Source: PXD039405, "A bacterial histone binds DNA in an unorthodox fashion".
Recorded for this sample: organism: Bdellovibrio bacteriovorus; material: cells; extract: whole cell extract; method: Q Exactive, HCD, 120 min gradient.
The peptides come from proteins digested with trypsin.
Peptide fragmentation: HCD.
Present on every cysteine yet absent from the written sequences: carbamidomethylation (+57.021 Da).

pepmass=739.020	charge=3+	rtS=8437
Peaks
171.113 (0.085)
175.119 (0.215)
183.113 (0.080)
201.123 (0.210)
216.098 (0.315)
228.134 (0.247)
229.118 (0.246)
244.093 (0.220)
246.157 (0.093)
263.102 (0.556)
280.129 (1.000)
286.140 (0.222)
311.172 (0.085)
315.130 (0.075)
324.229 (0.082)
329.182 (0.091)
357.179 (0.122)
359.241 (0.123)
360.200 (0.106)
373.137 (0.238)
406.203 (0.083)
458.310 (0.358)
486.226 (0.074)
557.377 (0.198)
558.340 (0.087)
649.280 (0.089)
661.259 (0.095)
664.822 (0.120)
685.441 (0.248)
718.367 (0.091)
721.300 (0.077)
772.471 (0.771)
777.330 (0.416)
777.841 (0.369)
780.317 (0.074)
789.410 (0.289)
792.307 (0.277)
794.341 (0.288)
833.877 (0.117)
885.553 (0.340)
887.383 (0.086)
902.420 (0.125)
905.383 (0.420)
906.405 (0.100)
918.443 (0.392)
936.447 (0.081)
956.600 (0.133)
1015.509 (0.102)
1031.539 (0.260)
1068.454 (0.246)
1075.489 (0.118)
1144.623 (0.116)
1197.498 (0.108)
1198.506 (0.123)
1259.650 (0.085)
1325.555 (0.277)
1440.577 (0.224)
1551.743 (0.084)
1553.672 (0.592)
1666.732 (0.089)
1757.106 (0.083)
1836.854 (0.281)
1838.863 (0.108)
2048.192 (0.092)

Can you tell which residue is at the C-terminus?
Asparagine, i.e. N.

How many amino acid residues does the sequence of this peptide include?
19 residues.

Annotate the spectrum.
mz,ion
280.13,y2 +FN
229.12,b2 +LD
286.14,b3 +G
357.18,b4 +A
486.23,b5 +E
649.28,b6 +Y
1553.67,b13
777.33,b13²⁺
1666.73,b14 +I
833.88,b14²⁺
1836.85,b16 +LG
263.10,y2-NH3
201.12,a2
329.18,a4
244.09,DGA internal
373.14,DGAE internal

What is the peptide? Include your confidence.
LDGAEYLMMREEDILGVFN
Assignment confidence: 98%

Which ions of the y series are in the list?
y2.